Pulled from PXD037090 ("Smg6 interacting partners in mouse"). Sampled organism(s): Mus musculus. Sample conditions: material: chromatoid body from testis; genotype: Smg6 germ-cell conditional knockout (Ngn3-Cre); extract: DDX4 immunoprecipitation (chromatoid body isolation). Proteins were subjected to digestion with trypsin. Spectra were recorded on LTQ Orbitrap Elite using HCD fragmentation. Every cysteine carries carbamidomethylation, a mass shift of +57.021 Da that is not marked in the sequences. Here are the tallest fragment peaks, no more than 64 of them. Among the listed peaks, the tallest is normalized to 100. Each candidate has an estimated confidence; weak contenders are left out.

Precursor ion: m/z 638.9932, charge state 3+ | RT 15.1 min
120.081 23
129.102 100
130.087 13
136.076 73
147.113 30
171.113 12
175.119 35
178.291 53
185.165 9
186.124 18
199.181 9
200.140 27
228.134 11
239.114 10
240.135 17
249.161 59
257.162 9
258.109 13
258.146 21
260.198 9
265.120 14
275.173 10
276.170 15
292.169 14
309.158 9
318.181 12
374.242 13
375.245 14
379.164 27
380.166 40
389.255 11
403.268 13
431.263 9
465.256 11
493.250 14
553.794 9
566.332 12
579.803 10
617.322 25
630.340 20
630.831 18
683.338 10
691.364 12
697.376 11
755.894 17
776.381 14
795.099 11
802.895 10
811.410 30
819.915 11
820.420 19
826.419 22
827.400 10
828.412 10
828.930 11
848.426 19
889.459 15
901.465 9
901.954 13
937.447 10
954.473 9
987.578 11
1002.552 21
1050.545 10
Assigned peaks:
- 147.11: y1
- 275.17: y2
- 403.27: y3
- 566.33: y4
- 697.38: y5
- 826.42: y6
- 954.47: y7
- 691.36: y11^2
- 755.89: y12^2
- 819.92: y13^2
- 848.43: b7
- 129.10: y1-H2O
- 130.09: y1-NH3
- 257.16: y2-H2O
- 258.15: y2-NH3
- 937.45: y7-NH3
- 1050.55: y8-NH3
- 811.41: y13-NH3^2
- 249.16: a2
- 820.42: a7
- 136.08: imm. Y
Matches:
1) LYQEKDALQEMYKQK (confidence 99%)
Modified residues: none
Precursor mass error: +1.1 ppm
Intensity explained: 43%
Protein match: 1-acyl-sn-glycerol-3-phosphate acyltransferase gamma (Agpat3, Q9D517)
Precursor neutral mass: 1913.958 Da
Probable second peptide in the scan: FKLITEDVQGK [z=2] - b2 276.17, b3 389.26, y4 431.26, y7 776.38, y9 1002.55